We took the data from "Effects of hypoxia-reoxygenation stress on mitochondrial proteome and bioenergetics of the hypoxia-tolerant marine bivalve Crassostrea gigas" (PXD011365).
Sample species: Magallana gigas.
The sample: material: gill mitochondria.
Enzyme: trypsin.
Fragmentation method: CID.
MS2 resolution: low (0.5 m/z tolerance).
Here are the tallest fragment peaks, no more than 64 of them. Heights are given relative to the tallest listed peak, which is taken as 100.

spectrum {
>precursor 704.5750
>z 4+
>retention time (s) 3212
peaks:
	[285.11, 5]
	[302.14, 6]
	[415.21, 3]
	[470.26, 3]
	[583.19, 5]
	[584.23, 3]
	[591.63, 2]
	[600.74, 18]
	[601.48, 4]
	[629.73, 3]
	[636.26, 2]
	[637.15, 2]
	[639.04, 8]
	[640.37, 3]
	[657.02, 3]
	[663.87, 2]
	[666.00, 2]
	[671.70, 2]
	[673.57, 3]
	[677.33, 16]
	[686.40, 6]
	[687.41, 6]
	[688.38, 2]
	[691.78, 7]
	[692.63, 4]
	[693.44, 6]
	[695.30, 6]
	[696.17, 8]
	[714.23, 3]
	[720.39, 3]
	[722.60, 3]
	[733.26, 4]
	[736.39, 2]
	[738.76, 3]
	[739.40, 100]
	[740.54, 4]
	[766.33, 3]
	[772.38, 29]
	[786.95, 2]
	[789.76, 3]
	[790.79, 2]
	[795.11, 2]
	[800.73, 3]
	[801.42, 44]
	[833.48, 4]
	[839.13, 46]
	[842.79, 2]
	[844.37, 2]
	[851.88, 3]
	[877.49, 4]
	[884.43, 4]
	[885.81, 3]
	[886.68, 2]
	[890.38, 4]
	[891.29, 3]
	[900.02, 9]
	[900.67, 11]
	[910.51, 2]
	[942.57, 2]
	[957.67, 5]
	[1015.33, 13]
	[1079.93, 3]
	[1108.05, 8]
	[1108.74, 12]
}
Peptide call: WDISVGEDDPEEVEQVKEQHYQR
Reliability: 0.99
Competing matches: none in contention
Calculated monoisotopic mass: 2814.2733 Da; Mass error: -0.8 ppm; Cleavages seen: 7 of 22; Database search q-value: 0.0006; Residues the ladder does not order: W1-D2, G6-E7, P10-E11, E12-R23
Assigned peaks: b2 at 302.14, b3 at 415.21, y14+++ at 600.74, y16+++ at 677.33, y18+++ at 739.40, y19+++ at 772.38, y12++ at 786.95, y21+++ at 839.13, b8-H2O at 884.43, y14++ at 900.02, y16++ at 1015.33, y18++ at 1108.05